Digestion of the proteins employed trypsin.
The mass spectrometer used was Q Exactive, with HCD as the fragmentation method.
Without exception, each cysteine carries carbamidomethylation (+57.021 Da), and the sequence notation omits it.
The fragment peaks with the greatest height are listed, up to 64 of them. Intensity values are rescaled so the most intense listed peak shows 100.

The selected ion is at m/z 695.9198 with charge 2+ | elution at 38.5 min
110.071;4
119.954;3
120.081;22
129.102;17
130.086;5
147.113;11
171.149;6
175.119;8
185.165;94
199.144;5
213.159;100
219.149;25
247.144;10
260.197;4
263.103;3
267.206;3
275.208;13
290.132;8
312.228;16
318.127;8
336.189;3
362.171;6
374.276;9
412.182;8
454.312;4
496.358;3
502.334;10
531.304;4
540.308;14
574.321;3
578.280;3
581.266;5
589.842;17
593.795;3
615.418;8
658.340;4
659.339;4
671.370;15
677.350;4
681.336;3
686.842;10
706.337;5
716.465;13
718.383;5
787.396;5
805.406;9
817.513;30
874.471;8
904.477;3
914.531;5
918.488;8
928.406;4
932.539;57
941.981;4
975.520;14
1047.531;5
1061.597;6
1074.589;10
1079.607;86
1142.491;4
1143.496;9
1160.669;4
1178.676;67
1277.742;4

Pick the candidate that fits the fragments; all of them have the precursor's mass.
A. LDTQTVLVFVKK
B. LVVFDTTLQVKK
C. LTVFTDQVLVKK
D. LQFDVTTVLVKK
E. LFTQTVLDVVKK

Option: B; peptide: LVVFDTTLQVKK.

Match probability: 99%
Explained peaks:
y_1: 147.113
y_2: 275.208
y_3: 374.276
y_4: 502.334
y_5: 615.418
y_6: 716.465
y_7: 817.513
y_8: 932.539
y_9: 1079.607
y_9++: 540.308
y_10: 1178.676
y_10++: 589.842
y_11: 1277.742
b_2: 213.159
b_3: 312.228
b_5: 574.321
y_1-H2O: 129.102
y_1-NH3: 130.086
y_8-H2O: 914.531
y_9-H2O: 1061.597
y_9-H2O++: 531.304
y_10-H2O: 1160.669
a_2: 185.165
int VV-CO: 171.149
int VV: 199.144
int VF-CO: 219.149
int VF: 247.144
int FD: 263.103
int DTT: 318.127
int VFD: 362.171
F immonium: 120.081